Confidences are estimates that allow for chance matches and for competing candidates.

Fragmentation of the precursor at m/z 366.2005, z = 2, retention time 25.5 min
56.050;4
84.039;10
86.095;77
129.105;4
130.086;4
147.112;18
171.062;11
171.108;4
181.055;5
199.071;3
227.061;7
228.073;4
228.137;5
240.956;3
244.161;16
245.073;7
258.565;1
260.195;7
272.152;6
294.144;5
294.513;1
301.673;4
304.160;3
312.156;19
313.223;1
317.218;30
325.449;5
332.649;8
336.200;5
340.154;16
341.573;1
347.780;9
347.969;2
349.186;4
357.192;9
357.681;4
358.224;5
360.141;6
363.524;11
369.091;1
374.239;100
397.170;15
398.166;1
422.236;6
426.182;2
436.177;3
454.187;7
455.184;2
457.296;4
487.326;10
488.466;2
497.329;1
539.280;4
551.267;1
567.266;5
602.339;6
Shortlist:
1) EDLGGLK	firm, 99%
Theoretical neutral mass: 730.3861 Da | Protein match: Alpha/beta hydrolase (HFX_1650, I3R546) | Location: 144-150 | Observed mass: 730.386 Da | Order not fixed by the main ion series: none
Annotation: y4 = 374.24, Imm-L/I = 86.10, y3 = 317.22, y1 = 147.11, y5^2+ = 244.16, b3-18 = 340.15, b4-18 = 397.17, y5 = 487.33, prec-18^2+ = 357.19, b5-18 = 454.19, y2 = 260.20, b2-18 = 227.06, b2 = 245.07, y6 = 602.34, b6-18 = 567.27, prec-17^2+ = 357.68, y6^2+ = 301.67, y1-17 = 130.09

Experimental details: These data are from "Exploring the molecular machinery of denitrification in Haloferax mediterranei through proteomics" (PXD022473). Sample source (organism): Haloferax mediterranei ATCC 33500. Experimental condition: strain: R-4 (ATCC 33500); material: membrane fraction (detergent micelles); genotype: wild type; treatment: anaerobic with 50 mM nitrate (denitrifying); time: 6 days anaerobic incubation; medium: 20% salt water with 0.5% yeast extract; extract: Triton X-100 solubilised membrane proteins; method: reversed-phase peptide LC, positive ESI QTOF, Auto MS/MS. The proteins underwent trypsin digestion. These are CID spectra.